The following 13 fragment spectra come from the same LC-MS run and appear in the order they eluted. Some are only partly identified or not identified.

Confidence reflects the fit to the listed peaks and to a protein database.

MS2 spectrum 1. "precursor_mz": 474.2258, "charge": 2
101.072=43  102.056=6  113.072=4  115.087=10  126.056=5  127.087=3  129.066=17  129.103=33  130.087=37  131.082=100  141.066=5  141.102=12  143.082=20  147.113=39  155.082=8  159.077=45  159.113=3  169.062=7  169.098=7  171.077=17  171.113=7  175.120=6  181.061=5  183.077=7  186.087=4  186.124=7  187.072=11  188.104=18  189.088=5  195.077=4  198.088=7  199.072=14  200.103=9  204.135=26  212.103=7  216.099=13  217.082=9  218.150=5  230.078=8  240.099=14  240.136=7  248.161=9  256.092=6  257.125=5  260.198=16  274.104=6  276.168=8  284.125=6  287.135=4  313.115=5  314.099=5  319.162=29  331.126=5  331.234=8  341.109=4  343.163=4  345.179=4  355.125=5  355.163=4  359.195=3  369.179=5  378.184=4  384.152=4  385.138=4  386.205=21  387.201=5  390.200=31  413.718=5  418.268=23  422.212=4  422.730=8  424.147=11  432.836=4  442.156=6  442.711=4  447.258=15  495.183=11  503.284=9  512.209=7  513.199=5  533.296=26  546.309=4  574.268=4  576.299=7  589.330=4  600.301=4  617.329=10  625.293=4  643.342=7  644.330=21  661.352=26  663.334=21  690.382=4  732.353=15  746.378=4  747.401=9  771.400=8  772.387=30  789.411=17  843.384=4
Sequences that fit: {"NTDNLAD[+57.0215]K": "75%"}
Ion assignments: y1 (147.11), y2 (319.16), y3 (390.20), y4 (503.28), y5 (617.33), y6 (732.35), b2 (216.10), b3 (331.13), y1-H2O (129.10), y1-NH3 (130.09), y5-NH3 (600.30), b2-H2O (198.09), b2-NH3 (199.07), b3-H2O (313.12), b3-NH3 (314.10), a2 (188.10), int. DNL (343.16)

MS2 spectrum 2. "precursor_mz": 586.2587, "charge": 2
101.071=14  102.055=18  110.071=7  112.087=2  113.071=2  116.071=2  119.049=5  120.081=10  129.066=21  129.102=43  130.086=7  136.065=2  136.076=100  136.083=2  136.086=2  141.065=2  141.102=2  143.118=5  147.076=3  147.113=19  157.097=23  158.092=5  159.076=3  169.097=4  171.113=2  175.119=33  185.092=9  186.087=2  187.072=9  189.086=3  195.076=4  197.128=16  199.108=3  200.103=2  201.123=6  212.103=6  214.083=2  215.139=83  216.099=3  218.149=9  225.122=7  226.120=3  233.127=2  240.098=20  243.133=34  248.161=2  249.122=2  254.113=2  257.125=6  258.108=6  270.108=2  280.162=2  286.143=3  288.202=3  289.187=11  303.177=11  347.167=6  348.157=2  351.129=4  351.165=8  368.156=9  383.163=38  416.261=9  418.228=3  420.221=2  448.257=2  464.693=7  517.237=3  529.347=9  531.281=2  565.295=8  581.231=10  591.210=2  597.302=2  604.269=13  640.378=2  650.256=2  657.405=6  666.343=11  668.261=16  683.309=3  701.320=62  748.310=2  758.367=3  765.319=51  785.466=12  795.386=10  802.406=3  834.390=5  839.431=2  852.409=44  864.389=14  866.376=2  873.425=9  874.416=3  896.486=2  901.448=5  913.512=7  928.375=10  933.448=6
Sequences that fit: {"EIYPSSM[+15.9949]GDR picked at isotope +1": "99%"}
Modifications: oxidation on M7; Explained intensity: 52%; Backbone bonds with an ion: 6 of 9; Species: Chlorella vulgaris
Ion assignments: y1 (175.12), y3 (347.17), y5 (581.23), y6 (668.26), y7 (765.32), y7++ (383.16), y8 (928.38), y8++ (464.69), b2 (243.13), y1-NH3 (158.09), y5-CH4SO (517.24), y6-CH4SO (604.27), y6-H2O (650.26), y7-CH4SO (701.32), y7-CH4SO++ (351.17), b2-H2O (225.12), a1 (102.06), a2 (215.14), int. PS-CO (157.10), int. PS (185.09), int. PSSM[+15.9949]GD (591.21), Imm-R-NH3 (112.09), Imm-Y (136.08)

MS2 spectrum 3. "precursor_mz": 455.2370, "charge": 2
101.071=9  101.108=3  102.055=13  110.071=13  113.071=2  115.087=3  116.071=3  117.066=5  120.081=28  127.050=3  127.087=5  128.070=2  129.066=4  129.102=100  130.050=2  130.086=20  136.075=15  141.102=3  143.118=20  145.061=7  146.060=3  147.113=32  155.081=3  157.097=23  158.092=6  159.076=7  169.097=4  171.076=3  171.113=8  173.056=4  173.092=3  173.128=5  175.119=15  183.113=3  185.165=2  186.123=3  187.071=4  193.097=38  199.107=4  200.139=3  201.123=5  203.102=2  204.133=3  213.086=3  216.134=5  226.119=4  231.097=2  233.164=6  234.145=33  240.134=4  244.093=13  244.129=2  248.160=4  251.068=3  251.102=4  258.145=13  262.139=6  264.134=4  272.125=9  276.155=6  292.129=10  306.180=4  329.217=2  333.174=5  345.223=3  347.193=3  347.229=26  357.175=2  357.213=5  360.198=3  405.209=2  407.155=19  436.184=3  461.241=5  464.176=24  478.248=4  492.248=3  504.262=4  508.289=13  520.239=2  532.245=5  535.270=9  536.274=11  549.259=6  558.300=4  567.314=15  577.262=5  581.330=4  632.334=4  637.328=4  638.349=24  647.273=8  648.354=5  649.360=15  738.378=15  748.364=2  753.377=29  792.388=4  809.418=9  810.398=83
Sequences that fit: not identified

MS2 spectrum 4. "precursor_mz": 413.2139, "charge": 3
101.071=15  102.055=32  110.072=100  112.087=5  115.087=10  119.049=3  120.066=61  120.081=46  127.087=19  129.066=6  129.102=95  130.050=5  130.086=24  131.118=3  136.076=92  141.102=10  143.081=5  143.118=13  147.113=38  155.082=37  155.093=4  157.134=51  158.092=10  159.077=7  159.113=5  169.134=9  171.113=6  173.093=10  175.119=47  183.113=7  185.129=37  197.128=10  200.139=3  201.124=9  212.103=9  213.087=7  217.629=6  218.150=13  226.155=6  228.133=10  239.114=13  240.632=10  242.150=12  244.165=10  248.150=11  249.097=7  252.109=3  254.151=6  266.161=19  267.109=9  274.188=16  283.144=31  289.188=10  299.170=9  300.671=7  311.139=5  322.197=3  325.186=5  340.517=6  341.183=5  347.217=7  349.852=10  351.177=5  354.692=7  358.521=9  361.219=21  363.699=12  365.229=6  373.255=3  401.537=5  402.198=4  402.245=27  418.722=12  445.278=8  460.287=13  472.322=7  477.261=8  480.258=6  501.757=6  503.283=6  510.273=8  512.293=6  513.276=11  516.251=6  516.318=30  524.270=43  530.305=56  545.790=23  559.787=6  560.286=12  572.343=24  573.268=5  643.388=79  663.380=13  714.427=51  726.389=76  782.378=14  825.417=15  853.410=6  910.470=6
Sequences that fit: {"HKVDEARPNAT": "98%"}
Modifications: none; Error: -1.0 ppm; Explained intensity: 19%; Backbone bonds with an ion: 6 of 10; Species: Chlorella vulgaris; Peptide ends: one end was not made by the enzyme
Ion assignments: y1 (120.07), y4 (402.20), b2 (266.16), b3 (365.23), b4 (480.26), b4++ (240.63), b7++ (418.72), b9++ (524.27), b10++ (559.79), y1-H2O (102.06), y2-H2O (173.09), b2-H2O (248.15), b3-H2O (347.22), Imm-H (110.07), Imm-R-NH3 (112.09)

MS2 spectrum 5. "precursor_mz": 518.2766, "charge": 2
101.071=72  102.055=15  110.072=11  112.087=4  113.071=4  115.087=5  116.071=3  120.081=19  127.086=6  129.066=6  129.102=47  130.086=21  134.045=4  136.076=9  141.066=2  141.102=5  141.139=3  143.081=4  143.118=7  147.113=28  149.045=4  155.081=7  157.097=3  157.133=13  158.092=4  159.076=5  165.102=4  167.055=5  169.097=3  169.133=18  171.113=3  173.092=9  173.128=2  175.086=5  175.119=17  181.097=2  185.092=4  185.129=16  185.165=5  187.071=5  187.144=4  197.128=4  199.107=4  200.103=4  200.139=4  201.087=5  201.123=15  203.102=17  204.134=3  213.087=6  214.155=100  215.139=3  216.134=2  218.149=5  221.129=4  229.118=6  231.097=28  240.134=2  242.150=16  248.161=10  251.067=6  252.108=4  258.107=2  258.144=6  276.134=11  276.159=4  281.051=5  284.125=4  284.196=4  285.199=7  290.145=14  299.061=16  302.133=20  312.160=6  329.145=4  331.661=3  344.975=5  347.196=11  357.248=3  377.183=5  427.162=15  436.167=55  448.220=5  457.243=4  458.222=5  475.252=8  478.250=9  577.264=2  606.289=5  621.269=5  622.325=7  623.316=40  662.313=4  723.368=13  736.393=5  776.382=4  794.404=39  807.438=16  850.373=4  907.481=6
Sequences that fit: {"[+57.0215]-ALATFQAEK": "85%"}
Modifications: carbamidomethylation on the N-terminus; Error: -1.0 ppm; Explained intensity: 42%; Backbone bonds with an ion: 8 of 8; Species: Chlorella vulgaris
Ion assignments: y1 (147.11), y2 (276.16), y3 (347.20), y4 (475.25), y5 (622.33), y6 (723.37), y7 (794.40), y8 (907.48), b1 (129.07), b2 (242.15), y1-H2O (129.10), y1-NH3 (130.09), y2-H2O (258.14), y4-H2O (457.24), y4-NH3 (458.22), a1 (101.07), a2 (214.16), int. QAE (329.15), int. TFQ (377.18), int. ATFQ (448.22), Imm-E (102.06), Imm-F (120.08)

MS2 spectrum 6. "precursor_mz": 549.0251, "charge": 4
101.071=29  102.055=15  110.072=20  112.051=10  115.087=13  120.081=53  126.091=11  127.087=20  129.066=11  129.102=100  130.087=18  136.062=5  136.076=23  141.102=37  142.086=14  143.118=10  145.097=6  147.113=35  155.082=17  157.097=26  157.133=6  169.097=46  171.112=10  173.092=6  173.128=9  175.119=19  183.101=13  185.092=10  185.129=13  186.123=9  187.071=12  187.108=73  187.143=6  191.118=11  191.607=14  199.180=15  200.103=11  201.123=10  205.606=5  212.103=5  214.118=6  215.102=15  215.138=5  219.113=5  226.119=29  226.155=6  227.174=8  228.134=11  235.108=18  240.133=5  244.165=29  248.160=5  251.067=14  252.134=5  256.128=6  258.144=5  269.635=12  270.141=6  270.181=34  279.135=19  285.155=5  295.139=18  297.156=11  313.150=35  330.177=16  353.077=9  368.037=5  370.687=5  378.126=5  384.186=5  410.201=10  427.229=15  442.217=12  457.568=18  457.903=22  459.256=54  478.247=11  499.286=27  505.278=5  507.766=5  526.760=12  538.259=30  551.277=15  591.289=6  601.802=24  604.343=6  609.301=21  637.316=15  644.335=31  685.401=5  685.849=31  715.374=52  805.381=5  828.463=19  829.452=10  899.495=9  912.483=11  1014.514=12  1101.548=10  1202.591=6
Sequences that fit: {"DVPGASPQAPATSN[+0.9840]GNTKPSAPK": "90%"}
Modifications: deamidation on N14; Error: +0.2 ppm; Explained intensity: 40%; Backbone bonds with an ion: 10 of 22; Species: Chlorella vulgaris
Ion assignments: y1 (147.11), y2 (244.17), y5 (499.29), y9 (899.50), y10 (1014.51), y10++ (507.77), y11 (1101.55), y11++ (551.28), y12 (1202.59), y12++ (601.80), y13++ (637.32), y14++ (685.85), y14+++ (457.57), b2 (215.10), y1-H2O (129.10), y1-NH3 (130.09), y2-H2O (226.16), b9-H2O (805.38), a2 (187.11), int. PGA (226.12), int. APA (240.13), int. ASP (256.13), int. SPQ-H2O (295.14), int. PQA (297.16), int. SPQ (313.15), int. ASPQ (384.19), int. PGASP (410.20), int. PGASPQ (538.26), Imm-Q (101.07), y14+++ isotope (457.90)

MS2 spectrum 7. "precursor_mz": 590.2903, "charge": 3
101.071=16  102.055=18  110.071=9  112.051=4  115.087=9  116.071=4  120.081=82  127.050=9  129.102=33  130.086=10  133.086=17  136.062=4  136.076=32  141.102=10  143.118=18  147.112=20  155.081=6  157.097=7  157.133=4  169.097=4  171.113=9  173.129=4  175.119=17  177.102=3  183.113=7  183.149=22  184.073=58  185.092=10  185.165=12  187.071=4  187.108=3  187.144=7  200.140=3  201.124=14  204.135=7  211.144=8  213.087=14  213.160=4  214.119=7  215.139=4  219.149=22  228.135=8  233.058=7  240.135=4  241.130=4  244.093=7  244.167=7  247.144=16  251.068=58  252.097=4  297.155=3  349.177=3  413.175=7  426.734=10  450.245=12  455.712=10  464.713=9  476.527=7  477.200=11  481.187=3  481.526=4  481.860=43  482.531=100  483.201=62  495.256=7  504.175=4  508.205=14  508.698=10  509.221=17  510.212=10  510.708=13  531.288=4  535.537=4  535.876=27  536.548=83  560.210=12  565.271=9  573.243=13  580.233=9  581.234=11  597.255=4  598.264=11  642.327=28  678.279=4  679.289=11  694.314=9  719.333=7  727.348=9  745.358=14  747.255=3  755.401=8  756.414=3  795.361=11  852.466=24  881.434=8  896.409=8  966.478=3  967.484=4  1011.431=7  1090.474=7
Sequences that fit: {"VFVGGLSPDTTEDQFR picked at isotope +1": "98%"}
Modifications: none; Explained intensity: 18%; Backbone bonds with an ion: 9 of 15; Species: Chlorella vulgaris
Ion assignments: y1 (175.12), y3 (450.25), y4 (565.27), y5 (694.31), y6 (795.36), y7 (896.41), y8 (1011.43), y10++ (598.26), b2 (247.14), y9-H2O (1090.47), a2 (219.15), Imm-Q (101.07), Imm-E (102.06), Imm-F (120.08)

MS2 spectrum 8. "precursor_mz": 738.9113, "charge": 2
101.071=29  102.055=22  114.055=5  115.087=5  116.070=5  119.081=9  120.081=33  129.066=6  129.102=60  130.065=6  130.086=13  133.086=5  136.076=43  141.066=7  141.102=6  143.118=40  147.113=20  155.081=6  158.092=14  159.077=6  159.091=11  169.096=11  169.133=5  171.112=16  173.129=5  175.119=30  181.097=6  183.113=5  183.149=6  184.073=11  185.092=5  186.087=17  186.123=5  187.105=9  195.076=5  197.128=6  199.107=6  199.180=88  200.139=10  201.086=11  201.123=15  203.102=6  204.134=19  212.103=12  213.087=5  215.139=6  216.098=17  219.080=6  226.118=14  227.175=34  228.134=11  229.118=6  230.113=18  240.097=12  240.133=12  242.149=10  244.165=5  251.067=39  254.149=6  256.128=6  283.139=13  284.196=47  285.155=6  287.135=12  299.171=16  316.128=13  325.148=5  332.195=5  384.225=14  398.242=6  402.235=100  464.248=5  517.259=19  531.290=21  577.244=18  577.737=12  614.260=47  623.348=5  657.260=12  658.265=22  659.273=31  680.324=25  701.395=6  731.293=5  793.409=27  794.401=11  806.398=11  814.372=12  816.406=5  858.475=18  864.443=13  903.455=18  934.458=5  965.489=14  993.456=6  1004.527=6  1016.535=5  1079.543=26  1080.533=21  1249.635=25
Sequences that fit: {"LIGINTAIYDPTGK picked at isotope +1": "99%"}
Modifications: none; Explained intensity: 41%; Backbone bonds with an ion: 11 of 13; Species: Chlorella vulgaris
Ion assignments: y1 (147.11), y2 (204.13), y4 (402.24), y5 (517.26), y6 (680.32), y7 (793.41), y8 (864.44), y9 (965.49), y10 (1079.54), y12 (1249.64), b2 (227.18), b3 (284.20), y1-H2O (129.10), y1-NH3 (130.09), y2-H2O (186.12), y2-NH3 (187.11), y4-H2O (384.23), a2 (199.18), int. PTG (256.13), int. GIN (285.16), int. NTA (287.14), int. IGIN (398.24), Imm-Y (136.08)

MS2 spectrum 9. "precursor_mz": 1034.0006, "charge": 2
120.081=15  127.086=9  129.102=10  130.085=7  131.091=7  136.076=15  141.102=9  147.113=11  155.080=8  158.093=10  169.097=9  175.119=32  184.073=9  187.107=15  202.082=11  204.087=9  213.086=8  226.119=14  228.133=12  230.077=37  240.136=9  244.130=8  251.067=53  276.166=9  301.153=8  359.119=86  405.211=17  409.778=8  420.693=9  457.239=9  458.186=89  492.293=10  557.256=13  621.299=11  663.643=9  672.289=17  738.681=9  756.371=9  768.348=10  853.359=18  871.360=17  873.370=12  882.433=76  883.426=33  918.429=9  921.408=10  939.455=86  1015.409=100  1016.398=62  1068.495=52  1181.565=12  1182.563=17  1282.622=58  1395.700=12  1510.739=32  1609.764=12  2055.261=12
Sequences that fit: {"[+57.0215]-GDEVVDLTIEGPPPADETR": "70%"}
Ion assignments: y1 (175.12), y2 (276.17), y3 (405.21), y8 (882.43), y9 (939.46), y10 (1068.50), y11 (1181.57), y13 (1395.70), y14 (1510.74), b2 (230.08), b3 (359.12), b4 (458.19), b5 (557.26), b6 (672.29), b12 (1282.62), y1-NH3 (158.09), y7-NH3 (768.35), a2 (202.08), int. GP-CO (127.09), int. PA-CO (141.10), int. GP (155.08), int. PA (169.10), y11 isotope (1182.56)

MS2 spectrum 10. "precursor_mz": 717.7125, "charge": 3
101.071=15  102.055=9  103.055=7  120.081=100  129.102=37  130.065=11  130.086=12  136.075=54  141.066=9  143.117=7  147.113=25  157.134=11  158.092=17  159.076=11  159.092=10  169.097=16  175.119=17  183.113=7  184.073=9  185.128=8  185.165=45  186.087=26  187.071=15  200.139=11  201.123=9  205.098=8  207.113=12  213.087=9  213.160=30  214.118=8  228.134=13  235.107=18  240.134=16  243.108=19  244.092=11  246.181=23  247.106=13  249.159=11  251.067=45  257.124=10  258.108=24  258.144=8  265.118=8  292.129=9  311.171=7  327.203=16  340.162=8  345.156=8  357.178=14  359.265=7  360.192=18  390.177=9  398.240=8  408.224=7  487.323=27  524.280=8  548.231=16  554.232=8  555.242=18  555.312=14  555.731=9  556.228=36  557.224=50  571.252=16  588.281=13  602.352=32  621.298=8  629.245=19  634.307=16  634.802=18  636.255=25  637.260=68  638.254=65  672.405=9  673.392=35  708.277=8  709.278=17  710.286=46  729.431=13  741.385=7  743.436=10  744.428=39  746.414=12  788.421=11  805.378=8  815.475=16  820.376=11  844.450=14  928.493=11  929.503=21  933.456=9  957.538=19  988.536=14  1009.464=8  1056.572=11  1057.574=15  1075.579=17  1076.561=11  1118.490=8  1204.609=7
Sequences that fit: {"IVNAGFTGVSFGANAAAN[+0.9840]GAIVK picked at isotope +1": "90%"}
Modifications: deamidation on N18; Explained intensity: 34%; Backbone bonds with an ion: 12 of 22; Species: Chlorella vulgaris
Ion assignments: y1 (147.11), y2 (246.18), y3 (359.27), y5 (487.32), y6 (602.35), y7 (673.39), y8 (744.43), y10 (929.50), y12 (1057.57), b2 (213.16), b3 (327.20), b4 (398.24), y1-H2O (129.10), y1-NH3 (130.09), b10-H2O (928.49), a2 (185.17), int. AAA (214.12), int. TGV-H2O (240.13), int. NAG (243.11), int. AN[+0.9840]G (244.09), int. ANA (257.12), int. AAN[+0.9840] (258.11), int. TGV (258.14), int. SFG (292.13), int. N[+0.9840]GAI (357.18), int. NAGF (390.18), Imm-F (120.08)

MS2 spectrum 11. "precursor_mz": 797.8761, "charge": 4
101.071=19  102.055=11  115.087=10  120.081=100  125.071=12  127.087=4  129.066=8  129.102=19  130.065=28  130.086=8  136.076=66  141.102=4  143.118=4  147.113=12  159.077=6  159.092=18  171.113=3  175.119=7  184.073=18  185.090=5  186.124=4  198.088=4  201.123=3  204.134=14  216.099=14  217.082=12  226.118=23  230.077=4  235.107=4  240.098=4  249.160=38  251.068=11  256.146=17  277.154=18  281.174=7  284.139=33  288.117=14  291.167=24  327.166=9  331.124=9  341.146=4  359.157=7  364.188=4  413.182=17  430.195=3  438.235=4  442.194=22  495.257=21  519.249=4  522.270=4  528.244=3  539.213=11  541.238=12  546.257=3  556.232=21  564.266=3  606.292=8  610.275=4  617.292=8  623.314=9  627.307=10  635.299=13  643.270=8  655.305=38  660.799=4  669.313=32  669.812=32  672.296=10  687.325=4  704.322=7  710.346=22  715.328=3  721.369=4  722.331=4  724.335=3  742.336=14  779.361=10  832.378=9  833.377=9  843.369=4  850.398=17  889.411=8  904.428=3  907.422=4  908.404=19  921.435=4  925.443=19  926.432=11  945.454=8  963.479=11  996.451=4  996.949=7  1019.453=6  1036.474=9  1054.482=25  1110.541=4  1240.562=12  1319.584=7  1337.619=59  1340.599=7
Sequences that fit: no confident match

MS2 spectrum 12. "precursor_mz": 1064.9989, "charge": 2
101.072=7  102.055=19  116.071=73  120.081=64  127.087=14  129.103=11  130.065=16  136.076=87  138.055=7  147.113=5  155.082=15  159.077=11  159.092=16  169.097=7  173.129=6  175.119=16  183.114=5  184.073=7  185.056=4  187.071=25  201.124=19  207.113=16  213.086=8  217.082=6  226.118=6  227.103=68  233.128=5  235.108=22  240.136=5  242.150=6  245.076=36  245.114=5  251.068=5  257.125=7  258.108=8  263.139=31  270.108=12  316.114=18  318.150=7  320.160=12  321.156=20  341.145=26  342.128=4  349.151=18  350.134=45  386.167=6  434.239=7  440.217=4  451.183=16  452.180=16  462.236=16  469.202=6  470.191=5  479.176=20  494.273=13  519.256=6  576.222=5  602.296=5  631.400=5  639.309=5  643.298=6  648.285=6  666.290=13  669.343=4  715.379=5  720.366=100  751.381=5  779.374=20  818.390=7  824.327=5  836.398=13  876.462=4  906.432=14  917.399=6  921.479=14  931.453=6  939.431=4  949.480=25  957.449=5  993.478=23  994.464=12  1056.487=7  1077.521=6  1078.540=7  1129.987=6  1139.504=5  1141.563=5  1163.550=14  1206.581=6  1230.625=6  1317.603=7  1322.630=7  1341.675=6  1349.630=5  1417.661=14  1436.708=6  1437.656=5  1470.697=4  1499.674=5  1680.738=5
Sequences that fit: {"SGGFLGM[+15.9949]LGIQQETVYADEP picked at isotope +1": "95%"}
Modifications: oxidation on M7; Explained intensity: 45%; Backbone bonds with an ion: 9 of 19; Species: Chlorella vulgaris
Ion assignments: y1 (116.07), y2 (245.11), y12 (1349.63), b4 (349.15), b5 (462.24), b6 (519.26), b7 (666.29), b8 (779.37), b9 (836.40), b10 (949.48), y2-H2O (227.10), y3-H2O (342.13), y5-H2O (576.22), b3-H2O (184.07), b7-CH4SO (602.30), b7-H2O (648.29), b8-CH4SO (715.38), b9-H2O (818.39), b13-NH3 (1317.60), b14-H2O (1417.66), a4 (321.16), a5 (434.24), a8 (751.38), int. ADE (316.11), int. LGM[+15.9949] (318.15), int. YAD (350.13), int. QQE (386.17), int. YADE (479.18), Imm-Q (101.07), Imm-E (102.06), Imm-F (120.08), Imm-Y (136.08)

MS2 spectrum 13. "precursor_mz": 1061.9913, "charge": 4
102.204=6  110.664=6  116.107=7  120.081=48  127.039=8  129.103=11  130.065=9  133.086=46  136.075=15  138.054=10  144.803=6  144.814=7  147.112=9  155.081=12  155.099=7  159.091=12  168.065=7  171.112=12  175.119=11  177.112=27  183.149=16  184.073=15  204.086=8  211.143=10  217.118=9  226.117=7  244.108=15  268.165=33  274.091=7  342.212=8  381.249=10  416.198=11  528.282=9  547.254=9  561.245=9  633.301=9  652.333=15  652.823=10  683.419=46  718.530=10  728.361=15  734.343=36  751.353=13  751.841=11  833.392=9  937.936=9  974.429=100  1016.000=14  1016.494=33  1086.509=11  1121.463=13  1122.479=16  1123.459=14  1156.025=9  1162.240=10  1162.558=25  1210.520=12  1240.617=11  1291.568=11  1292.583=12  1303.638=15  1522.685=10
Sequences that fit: {"GWATPTGN[+0.9840]GFNNLKEEYEPGFLGFDPLGIM[+15.9949]PEDDEELK picked at isotope +1": "35%", "GWATPTGNGFNNLKEEYEPGFLGFDPLGIM[+15.9949]PEDDEELK picked at isotope +2": "10%", "GWATPTGNGFN[+0.9840]NLKEEYEPGFLGFDPLGIM[+15.9949]PEDDEELK picked at isotope +1": "5%", "GWATPTGNGFNN[+0.9840]LKEEYEPGFLGFDPLGIM[+15.9949]PEDDEELK picked at isotope +1": "5%"}
A deamidated peptide is hard to tell from a heavier isotope of the unmodified one.
Ion assignments for the first candidate: y1 (147.11), y5 (633.30), y8 (974.43), y9 (1121.46), y9++ (561.25), y11 (1291.57), y13++ (751.35), b2 (244.11), b4 (416.20), b21++ (1156.03), y1-H2O (129.10), int. PLG (268.17), int. PLGI (381.25), int. PLGIM[+15.9949] (528.28), Imm-F (120.08), Imm-Y (136.08), Imm-W (159.09)

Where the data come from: The sample is from Chlorella vulgaris. The study compares protein extraction from the green alga Chlorella vulgaris by classical microwave treatment and by a self-developed spark discharge (plasma), and looks at protein modifications to judge which method is gentler. Proteins were recovered from the supernatant and the pellet, processed either directly after treatment or after 2 h incubation on ice. Sample details: material: whole cells; treatment: spark discharge; extract: pellet; time: directly processed. The sample was digested using trypsin. Tandem mass spectra were obtained on Q Exactive by means of HCD fragmentation.